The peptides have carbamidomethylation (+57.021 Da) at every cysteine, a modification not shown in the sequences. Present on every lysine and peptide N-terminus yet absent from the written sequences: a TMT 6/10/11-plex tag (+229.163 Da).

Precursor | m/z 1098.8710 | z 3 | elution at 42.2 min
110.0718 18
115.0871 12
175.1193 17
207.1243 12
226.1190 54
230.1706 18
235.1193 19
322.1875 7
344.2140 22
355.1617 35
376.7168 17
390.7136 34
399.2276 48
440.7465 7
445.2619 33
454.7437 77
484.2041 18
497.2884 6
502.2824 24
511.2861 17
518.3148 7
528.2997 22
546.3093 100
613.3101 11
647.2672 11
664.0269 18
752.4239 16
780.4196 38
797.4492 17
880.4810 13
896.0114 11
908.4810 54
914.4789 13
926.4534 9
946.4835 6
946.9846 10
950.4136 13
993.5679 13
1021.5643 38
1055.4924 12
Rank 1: NTTPHQIPQEEYTATGLEENAQYQFR - 90%
Mods: only the fixed ones; Calculated mass: 3293.5792 Da; Mass error: +3.6 ppm; Explained intensity: 81%; Cleavages seen: 11 of 25; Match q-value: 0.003; Source protein: Titin (Ttn, A2ASS6); Species: Mus musculus; Measured neutral mass: 3293.591 Da
Peak identities: 546.3093 = b3; 454.7437 = b6 2+; 908.4810 = b6; 226.1190 = internal PQ; 780.4196 = b5; 1021.5643 = b7; 355.1617 = internal PQE; 390.7136 = b5 2+; 445.2619 = b2; 502.2824 = b7-H2O 2+; 528.2997 = b3-H2O; 344.2140 = b1; 235.1193 = internal PH; 110.0718 = imm. H; 484.2041 = internal PQEE; 230.1706 = cleaved tag; 511.2861 = b7 2+; 175.1193 = y1; 752.4239 = a5; 993.5679 = a7; 880.4810 = a6; 207.1243 = internal PH-CO; 1055.4924 = y8; 613.3101 = y4; 647.2672 = internal PQEEY; 926.4534 = y7; 322.1875 = y2; 518.3148 = a3

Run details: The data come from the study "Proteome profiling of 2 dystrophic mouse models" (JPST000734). Source species: Mus musculus. Sample details: strain: C57BL/6 background; material: tibialis anterior muscle; health: mixed: healthy and Duchenne muscular dystrophy models; time: 80 weeks of age; multiplexed genotypes: wild type, mdx, mdx52 (3 mice each); fraction: IEF fraction 54. Peptides were generated by digestion with trypsin. These are HCD spectra acquired on Q Exactive.